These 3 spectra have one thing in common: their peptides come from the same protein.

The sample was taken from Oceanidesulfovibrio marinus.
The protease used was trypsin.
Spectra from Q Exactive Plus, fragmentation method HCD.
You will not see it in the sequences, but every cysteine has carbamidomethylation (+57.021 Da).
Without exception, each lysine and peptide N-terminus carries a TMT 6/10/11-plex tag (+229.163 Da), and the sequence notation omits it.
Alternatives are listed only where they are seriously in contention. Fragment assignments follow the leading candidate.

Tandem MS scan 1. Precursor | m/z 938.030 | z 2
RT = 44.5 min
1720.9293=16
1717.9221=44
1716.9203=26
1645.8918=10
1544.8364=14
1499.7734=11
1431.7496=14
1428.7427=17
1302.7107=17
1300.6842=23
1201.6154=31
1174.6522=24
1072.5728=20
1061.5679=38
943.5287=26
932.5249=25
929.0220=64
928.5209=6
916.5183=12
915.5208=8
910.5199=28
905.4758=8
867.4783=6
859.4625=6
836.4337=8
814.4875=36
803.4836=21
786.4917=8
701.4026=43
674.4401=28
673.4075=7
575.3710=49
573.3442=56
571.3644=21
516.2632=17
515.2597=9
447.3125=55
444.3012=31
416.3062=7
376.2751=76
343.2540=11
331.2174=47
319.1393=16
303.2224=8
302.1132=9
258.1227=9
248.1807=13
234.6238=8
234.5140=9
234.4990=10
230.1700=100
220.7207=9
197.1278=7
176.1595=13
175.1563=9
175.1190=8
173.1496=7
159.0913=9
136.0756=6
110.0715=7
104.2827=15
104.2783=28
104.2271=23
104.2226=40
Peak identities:
376.28 y1
447.31 y2
575.37 y3
674.44 y4
803.48 y5
932.52 y6
1061.57 y7
1174.65 y8
1302.71 y9
1431.75 y10
1544.84 y11
331.22 b1
444.30 b2
573.34 b3
701.40 b4
814.49 b5
943.53 b6
1072.57 b7
1201.62 b8
1300.68 b9
1428.74 b10
1499.77 b11
303.22 a1
416.31 a2
673.41 a4
786.49 a5
929.02 p-H2O^2
230.17 cleaved tag
Best hit: TLEQIEEEVQAK - confident, 99%

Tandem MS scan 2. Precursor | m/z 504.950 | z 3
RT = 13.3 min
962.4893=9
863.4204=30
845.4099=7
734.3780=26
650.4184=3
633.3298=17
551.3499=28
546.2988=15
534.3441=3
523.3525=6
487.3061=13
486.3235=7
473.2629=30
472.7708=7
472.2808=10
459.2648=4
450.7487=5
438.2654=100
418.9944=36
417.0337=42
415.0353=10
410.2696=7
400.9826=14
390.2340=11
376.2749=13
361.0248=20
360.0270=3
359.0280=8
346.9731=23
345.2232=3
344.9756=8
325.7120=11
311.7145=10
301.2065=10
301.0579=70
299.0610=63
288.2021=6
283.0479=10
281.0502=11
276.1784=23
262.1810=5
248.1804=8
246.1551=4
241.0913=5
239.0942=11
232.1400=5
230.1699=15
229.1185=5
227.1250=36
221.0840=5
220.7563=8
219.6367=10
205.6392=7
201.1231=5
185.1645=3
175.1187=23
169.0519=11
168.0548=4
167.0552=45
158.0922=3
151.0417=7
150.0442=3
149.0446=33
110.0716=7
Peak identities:
175.12 y1
246.16 y2
345.22 y3
459.26 y4
546.30 y5
633.33 y6
734.38 y7
863.42 y8
962.49 y9
301.21 b1
438.27 b2
219.64 b2^2
551.35 b3
276.18 b3^2
650.42 b4
325.71 b4^2
390.23 b5^2
158.09 y1-NH3
845.41 y8-H2O
410.27 a2
523.35 a3
110.07 Imm-H
230.17 cleaved tag
Best hit: AHIVETSSNVAR - confident, 99%

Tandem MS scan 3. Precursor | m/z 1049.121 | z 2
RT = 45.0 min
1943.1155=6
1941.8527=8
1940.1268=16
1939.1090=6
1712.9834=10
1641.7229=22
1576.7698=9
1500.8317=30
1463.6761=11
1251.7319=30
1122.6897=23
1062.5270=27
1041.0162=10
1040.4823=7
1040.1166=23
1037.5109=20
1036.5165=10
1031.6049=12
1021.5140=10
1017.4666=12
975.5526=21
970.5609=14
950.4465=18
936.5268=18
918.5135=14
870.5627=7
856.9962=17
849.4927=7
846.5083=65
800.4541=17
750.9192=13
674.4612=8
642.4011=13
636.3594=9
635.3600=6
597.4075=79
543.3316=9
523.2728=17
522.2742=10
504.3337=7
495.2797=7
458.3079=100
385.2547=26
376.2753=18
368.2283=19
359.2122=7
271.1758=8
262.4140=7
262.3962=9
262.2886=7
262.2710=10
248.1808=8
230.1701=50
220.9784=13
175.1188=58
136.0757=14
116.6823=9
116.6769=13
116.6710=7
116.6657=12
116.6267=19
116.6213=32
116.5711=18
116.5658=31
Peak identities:
175.12 y1
385.25 y3
597.41 y5
1122.69 y10
1251.73 y11
674.46 b2
846.51 b4
975.55 b5
1500.83 b10
750.92 b10^2
800.45 b11^2
1712.98 b12
857.00 b12^2
271.18 y2-NH3
368.23 y3-NH3
1040.12 p-H2O^2
230.17 cleaved tag
Best hit: SKGDEPLISDVIPIR - confident, 99%

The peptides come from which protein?
Type IV pilus secretin PilQ (pilQ, A0A6P1ZIH4).

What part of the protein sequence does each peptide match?
SKGDEPLISDVIPIR (172-186), AHIVETSSNVAR (262-273), TLEQIEEEVQAK (533-544).

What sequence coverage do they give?
39 of its 569 residues (7%).